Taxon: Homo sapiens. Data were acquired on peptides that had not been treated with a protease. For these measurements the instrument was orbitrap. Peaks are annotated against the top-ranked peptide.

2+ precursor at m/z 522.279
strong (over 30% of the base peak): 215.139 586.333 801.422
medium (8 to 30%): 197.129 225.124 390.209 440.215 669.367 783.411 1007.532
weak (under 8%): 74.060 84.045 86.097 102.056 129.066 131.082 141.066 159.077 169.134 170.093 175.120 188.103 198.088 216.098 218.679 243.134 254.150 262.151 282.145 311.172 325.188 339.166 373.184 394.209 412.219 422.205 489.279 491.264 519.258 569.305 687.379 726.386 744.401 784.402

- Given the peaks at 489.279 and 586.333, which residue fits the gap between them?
  The spacing of 97.054 matches proline (P), whose residue mass is 97.053.

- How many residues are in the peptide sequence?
  Its length is 10 residues.

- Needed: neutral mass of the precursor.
  Subtract 1.00728 from the m/z and multiply the result by 2: 1042.543 Da.

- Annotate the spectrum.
  586.333 y5 | 801.422 y8 | 215.139 a2 | 783.411 y8-H2O | 197.129 internal-PV | 669.367 y6-H2O | 390.209 y3 | 225.124 b2-H2O | 440.215 b5-H2O | 744.401 y7 | 726.386 y7-H2O | 489.279 y4 | 86.097 immonium L/I | 687.379 y6 | 198.088 internal-QS-H2O | 262.151 y2 | 216.098 internal-QS | 243.134 b2 | 282.145 b3-H2O | 175.120 y1 | 339.166 b4-H2O | 159.077 internal-GT | 169.134 internal-PV-CO | 569.305 y5-NH3 | 74.060 immonium T | 188.103 internal-QS-CO | 102.056 a1 | 784.402 y8-NH3 | 412.219 internal-PVQS | 325.188 internal-PVQ | 373.184 y3-NH3 | 84.045 immonium E-H2O | 131.082 internal-GT-CO | 141.066 internal-GT-H2O

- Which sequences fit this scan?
  ELGGTPVQSR
Certainty: secure

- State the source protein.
  Gelsolin (GSN, P06396), residues 516 to 525.

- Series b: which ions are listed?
  b2.